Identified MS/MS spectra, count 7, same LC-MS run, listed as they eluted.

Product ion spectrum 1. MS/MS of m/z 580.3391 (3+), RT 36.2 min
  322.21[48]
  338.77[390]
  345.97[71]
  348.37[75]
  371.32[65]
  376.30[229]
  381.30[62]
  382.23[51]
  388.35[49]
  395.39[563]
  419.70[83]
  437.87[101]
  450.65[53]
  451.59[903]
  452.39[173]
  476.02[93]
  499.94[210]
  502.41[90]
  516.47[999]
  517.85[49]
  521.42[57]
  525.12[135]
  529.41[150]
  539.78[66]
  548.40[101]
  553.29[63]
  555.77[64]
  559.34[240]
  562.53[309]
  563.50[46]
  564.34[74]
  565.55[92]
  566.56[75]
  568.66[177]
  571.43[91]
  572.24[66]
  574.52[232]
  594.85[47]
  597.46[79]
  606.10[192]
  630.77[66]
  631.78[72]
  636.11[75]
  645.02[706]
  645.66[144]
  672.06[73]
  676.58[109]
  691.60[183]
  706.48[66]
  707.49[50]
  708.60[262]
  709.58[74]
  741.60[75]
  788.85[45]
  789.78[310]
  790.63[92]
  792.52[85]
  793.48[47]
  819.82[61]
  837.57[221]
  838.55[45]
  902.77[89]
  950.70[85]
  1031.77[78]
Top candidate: (+304.21)-SHFLLEQEK(+304.21) 0.99
Peaks accounted for:
b6++: 516.47
y1: 451.59
b8++: 645.02
b4++: 395.39
b3++: 338.77
b4: 789.78
y2-H2O: 562.53
y3: 708.60
p-H2O+++: 574.52
y4: 837.57
y7++: 606.10
y3-NH3: 691.60
y1 isotope: 452.39
b2: 529.41
b3: 676.58
y5++: 476.02
b4 isotope: 790.63
b5: 902.77
y5: 950.70
y4++: 419.70
b6: 1031.77
y3 isotope: 709.58
y4 isotope: 838.55

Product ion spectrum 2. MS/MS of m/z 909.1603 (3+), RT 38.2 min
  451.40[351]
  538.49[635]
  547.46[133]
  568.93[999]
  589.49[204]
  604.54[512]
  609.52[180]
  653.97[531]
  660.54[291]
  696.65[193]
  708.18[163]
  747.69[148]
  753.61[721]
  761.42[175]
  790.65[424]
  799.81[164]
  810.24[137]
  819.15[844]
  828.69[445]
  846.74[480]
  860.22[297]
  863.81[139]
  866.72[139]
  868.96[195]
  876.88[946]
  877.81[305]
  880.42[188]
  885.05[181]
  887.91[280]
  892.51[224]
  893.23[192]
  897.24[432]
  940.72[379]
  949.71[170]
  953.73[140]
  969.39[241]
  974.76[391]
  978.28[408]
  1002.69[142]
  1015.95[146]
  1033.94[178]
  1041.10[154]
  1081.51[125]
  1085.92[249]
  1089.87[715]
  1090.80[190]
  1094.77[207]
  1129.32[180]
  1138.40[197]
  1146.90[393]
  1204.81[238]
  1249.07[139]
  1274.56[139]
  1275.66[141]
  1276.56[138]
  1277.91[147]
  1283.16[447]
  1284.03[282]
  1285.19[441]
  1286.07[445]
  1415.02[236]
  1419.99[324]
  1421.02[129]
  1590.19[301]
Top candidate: (+304.21)-K(+304.21)LGNDAVSQDSSSPALSGVER 0.99
Peaks accounted for:
b10++: 819.15
y11: 1089.87
b6++: 604.54
y8: 828.69
y14: 1419.99
y16: 1590.19
y6: 660.54
y12: 1204.81
y11 isotope: 1090.80
b15++: 1033.94
b13++: 949.71
y10: 1002.69
b10-H2O++: 810.24
y5: 547.46
y14 isotope: 1421.02
b16-H2O++: 1081.51

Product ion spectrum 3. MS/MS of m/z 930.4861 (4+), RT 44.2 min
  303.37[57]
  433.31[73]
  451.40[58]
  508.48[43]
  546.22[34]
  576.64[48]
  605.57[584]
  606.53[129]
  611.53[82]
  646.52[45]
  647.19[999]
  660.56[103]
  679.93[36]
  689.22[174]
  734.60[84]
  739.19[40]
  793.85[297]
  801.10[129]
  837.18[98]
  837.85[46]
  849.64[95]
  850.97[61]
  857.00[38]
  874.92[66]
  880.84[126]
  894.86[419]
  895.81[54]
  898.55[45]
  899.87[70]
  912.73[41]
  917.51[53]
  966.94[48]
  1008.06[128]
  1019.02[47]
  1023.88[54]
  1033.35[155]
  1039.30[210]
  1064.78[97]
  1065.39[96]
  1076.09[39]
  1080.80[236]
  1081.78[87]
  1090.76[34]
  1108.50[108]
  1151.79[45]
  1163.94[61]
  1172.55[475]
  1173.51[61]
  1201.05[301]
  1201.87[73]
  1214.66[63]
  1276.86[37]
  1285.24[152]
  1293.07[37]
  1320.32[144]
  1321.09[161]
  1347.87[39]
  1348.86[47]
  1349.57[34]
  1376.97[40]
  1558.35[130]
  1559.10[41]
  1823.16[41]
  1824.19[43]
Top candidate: (+304.21)-QK(+304.21)PQMAPPVSDPENSQGPAAGSSDEPGK(+304.21) 0.99
Peaks accounted for:
b6++: 647.19
y3: 605.57
b16++: 1172.55
b11++: 894.86
b17++: 1201.05
b9++: 793.85
y8: 1080.80
y12++: 689.22
b20++: 1320.32
y3 isotope: 606.53
b15++: 1108.50
y11++: 660.56
b10++: 837.18
b14++: 1064.78
y5: 849.64
y8 isotope: 1081.78
y4: 734.60
b5++: 611.53
y1: 451.40
y3++: 303.37
y9++: 576.64
y17++: 966.94
b21++: 1348.86
y9: 1151.79
y2: 508.48
y12: 1376.97
b6: 1293.07
b4: 1090.76
b4++: 546.22

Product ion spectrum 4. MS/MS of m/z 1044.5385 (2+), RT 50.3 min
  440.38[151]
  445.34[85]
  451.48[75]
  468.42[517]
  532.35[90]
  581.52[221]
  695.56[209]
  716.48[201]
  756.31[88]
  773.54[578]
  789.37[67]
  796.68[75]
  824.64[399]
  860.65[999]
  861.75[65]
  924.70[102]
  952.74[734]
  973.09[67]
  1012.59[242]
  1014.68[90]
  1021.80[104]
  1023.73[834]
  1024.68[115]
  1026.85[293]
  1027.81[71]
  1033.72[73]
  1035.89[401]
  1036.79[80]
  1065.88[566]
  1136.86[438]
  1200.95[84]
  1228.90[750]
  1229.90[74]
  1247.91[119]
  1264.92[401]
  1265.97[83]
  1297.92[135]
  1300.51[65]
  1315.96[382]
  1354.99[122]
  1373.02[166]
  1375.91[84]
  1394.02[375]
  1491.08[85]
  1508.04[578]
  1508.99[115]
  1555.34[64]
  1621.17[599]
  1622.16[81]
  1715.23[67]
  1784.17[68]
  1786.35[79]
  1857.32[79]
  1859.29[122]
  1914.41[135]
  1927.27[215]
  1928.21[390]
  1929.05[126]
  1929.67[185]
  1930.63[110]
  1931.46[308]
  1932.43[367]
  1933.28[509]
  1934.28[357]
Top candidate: (+304.21)-YLNEQLYSGPSSAAQR 0.99
Peaks accounted for:
y9: 860.65
y10: 1023.73
b7: 1228.90
b5: 952.74
y15: 1621.17
y8: 773.54
y14: 1508.04
b6: 1065.88
b1: 468.42
y11: 1136.86
p-H2O++: 1035.89
y12: 1264.92
b4: 824.64
b8: 1315.96
y13: 1394.02
b2: 581.52
b3: 695.56
y7: 716.48
b9: 1373.02
a1: 440.38
b15: 1914.41
b8-H2O: 1297.92
b9-H2O: 1354.99
y12-NH3: 1247.91
y10 isotope: 1024.68
y14 isotope: 1508.99
a5: 924.70
y5: 532.35
y4: 445.34
y13-H2O: 1375.91
a7: 1200.95
y12 isotope: 1265.97
y15 isotope: 1622.16
b14: 1786.35
a4: 796.68
b7 isotope: 1229.90
b13: 1715.23
y9 isotope: 861.75

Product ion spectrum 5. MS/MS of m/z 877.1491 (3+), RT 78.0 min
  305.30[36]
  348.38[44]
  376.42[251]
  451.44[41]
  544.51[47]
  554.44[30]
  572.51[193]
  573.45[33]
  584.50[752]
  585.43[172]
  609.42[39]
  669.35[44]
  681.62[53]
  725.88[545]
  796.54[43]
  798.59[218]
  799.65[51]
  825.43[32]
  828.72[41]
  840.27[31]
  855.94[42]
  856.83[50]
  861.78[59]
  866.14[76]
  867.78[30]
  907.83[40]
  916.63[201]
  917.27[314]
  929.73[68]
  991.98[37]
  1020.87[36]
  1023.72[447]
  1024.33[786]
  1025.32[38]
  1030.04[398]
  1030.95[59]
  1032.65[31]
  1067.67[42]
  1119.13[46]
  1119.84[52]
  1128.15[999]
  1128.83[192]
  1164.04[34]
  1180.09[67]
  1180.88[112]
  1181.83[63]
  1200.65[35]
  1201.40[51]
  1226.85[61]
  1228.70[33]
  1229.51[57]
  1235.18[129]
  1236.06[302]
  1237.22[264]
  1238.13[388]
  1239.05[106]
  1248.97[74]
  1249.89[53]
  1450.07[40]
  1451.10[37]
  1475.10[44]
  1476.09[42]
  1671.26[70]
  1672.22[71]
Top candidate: (+304.21)-APVPEPGLDLSLSPRPDSPQPR 0.90
Peaks accounted for:
y5: 584.50
y13++: 725.88
b17++: 1023.72
b1: 376.42
b5: 798.59
y17++: 916.63
b3: 572.51
y5 isotope: 585.43
b9: 1180.88
b9 isotope: 1181.83
b5 isotope: 799.65
a3: 544.51
a1: 348.38
y7: 796.54
y13: 1450.07
y13 isotope: 1451.10
b3 isotope: 573.45
y9-NH3: 1032.65

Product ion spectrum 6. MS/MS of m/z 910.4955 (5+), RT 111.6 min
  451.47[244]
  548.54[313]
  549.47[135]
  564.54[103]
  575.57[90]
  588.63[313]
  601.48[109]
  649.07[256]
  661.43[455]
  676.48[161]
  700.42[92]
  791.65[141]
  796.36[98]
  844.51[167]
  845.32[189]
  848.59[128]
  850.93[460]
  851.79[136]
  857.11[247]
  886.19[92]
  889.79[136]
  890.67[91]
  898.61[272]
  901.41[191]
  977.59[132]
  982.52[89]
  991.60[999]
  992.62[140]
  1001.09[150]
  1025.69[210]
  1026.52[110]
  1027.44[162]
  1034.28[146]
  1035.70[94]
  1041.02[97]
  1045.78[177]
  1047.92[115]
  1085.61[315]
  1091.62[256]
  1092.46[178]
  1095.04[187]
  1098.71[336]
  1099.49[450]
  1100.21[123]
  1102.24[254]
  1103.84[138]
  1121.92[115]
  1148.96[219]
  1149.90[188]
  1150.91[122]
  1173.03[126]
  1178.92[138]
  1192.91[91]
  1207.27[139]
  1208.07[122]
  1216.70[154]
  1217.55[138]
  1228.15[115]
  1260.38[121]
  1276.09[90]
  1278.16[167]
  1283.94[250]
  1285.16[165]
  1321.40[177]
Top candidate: (+304.21)-EDSK(+304.21)LDYNNIPTVVFSHPPIGTVGLTEDEAIHK(+304.21) 0.90
Peaks accounted for:
y21+++: 850.93
y16+++: 661.43
b14++: 1099.49
y2: 588.63
b6++: 649.07
y1: 451.47
b10++ or y5: 901.41
b9++: 844.51
y21++ or b17-H2O++: 1276.09

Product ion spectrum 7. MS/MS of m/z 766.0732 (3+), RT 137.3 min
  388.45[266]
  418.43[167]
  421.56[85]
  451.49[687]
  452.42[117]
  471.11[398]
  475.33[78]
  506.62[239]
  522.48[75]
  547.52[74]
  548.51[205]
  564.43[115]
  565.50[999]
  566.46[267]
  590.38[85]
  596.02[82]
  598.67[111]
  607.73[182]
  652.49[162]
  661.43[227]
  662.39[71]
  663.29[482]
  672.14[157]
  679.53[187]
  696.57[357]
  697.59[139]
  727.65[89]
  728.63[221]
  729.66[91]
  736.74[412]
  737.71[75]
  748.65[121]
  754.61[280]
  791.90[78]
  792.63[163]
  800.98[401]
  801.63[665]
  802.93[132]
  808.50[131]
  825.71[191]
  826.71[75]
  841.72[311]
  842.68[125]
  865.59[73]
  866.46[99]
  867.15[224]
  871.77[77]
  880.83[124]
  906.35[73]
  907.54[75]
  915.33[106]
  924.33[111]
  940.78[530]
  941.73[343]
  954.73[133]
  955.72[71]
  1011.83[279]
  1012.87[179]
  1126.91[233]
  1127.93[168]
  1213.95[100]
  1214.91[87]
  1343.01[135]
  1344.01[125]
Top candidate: (+304.21)-IFYLVADSEEEMNK(+304.21) 0.99
Peaks accounted for:
y2 or b2: 565.50
y1: 451.49
b5: 940.78
b9-H2O++: 663.29
b10++: 736.74
b11++: 800.98
b5++: 471.11
y3: 696.57
b5 isotope: 941.73
b4: 841.72
b6: 1011.83
b7: 1126.91
b3 or y10++: 728.63
y2-NH3 or b2-NH3: 548.51
y4: 825.71
b8++: 607.73
b6 isotope: 1012.87
b7 isotope: 1127.93
b1: 418.43
b9++: 672.14
y3 isotope: 697.59
b9: 1343.01
y5: 954.73
b9 isotope: 1344.01
b4 isotope: 842.68
y1 isotope: 452.42
b8-H2O++: 598.67
b8: 1213.95
y12++ or b12++: 866.46
b10-H2O++: 727.65
b8 isotope: 1214.91
y4 isotope: 826.71
y5 isotope: 955.72

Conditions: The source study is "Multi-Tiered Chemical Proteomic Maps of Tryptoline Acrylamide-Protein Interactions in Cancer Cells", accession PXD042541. The sample was sourced from Homo sapiens. The study maps protein targets of stereochemically defined, alkyne-tagged tryptoline acrylamide electrophiles (stereoprobes) in human cancer cells. It combines protein-directed and cysteine-directed activity-based protein profiling of compound-treated cells. Each run appears to combine several compound treatments in one multiplexed sample. Human cancer cells treated with alkynylated stereoprobes; labelled proteins enriched and analysed by multiplexed chemoproteomic LC-MS/MS on Orbitrap Fusion/Eclipse. Recorded for this sample: strain: Ramos; material: cells. The digesting enzyme was trypsin. Fragmentation mode: CID. The fragment scans are low resolution (about ±0.5 m/z).